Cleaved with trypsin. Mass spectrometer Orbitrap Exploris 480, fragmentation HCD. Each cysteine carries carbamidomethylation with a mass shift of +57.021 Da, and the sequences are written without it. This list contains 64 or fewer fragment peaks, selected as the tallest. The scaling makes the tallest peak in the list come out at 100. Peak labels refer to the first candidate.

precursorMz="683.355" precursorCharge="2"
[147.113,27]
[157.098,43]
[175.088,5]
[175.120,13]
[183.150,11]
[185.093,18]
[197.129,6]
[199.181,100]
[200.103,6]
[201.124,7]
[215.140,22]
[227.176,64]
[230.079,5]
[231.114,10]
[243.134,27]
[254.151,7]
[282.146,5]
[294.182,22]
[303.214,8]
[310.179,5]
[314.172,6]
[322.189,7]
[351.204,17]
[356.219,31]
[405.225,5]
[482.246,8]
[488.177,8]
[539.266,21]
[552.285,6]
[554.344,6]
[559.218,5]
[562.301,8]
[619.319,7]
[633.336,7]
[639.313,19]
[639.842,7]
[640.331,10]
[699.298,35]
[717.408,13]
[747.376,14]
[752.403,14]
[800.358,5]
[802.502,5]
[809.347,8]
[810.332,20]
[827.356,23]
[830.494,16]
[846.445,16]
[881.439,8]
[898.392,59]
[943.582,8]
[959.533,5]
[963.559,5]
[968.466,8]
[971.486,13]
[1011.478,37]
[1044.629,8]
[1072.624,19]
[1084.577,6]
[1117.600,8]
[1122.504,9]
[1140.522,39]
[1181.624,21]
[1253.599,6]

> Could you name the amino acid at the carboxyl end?
Lysine, i.e. K.

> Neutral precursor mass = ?
Take the m/z, subtract 1.00728, multiply what remains by 2, and you get 1364.695 Da.

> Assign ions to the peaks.
* 147.113 = y_1
* 157.098 = a_2
* 185.093 = b_2
* 254.151 = a_3
* 282.146 = b_3
* 310.179 = y_2
* 639.313 = y_5-NH3
* 639.842 = y_11++
* 752.403 = y_6-NH3
* 971.486 = y_8
* 1084.577 = y_9
* 1181.624 = y_10

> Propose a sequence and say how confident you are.
SPPISDLQAFYK 0.99